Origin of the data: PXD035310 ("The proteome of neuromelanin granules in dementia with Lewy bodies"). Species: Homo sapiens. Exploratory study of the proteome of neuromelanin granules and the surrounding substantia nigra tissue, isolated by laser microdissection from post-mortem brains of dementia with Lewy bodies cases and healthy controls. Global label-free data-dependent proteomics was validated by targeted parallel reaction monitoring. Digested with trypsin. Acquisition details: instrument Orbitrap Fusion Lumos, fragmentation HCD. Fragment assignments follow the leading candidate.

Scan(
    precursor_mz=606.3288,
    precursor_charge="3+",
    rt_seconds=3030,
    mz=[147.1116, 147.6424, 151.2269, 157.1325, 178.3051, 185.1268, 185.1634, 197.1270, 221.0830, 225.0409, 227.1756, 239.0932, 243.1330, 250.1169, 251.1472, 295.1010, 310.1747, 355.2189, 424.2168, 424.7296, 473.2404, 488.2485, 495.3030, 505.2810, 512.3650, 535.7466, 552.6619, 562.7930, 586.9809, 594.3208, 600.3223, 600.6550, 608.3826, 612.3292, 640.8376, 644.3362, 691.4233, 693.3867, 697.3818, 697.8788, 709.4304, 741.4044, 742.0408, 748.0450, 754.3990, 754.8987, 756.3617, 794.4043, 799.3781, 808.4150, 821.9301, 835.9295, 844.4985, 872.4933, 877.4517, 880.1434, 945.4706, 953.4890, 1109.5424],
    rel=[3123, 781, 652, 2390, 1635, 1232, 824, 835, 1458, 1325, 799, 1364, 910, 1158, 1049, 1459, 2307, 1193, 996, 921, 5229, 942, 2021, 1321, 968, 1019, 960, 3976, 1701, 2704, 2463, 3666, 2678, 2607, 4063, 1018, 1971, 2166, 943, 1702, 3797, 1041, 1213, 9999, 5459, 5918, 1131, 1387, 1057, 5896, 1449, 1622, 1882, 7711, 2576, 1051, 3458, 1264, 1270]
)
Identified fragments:
| m/z | ion |
|---|---|
| 147.1116 | y1 |
| 157.1325 | int. AI-CO |
| 185.1268 | int. AI |
| 227.1756 | int. IL |
| 310.1747 | y2 |
| 355.2189 | b6++ |
| 424.2168 | y3 |
| 473.2404 | y8++ |
| 495.3030 | b4 |
| 505.2810 | b8++ |
| 562.7930 | b9++ |
| 594.3208 | y5 |
| 600.3223 | p-H2O+++ |
| 600.6550 | p-NH3+++ |
| 608.3826 | b5 |
| 612.3292 | b10++ |
| 640.8376 | b11++ |
| 691.4233 | b6-H2O |
| 693.3867 | y6 |
| 697.3818 | b12++ |
| 709.4304 | b6 |
| 754.3990 | b13++ |
| 754.8987 | b13++ isotope |
| 808.4150 | y7 |
| 835.9295 | b14++ |
| 844.4985 | a7 |
| 872.4933 | b7 |
| 945.4706 | y8 |
Top candidate: [+57.0215]-RPAILTYHDVGLNYK
Probability correct: 0.30
Other possibilities: anything else, probability 0.70
Precursor neutral mass: 1815.965 Da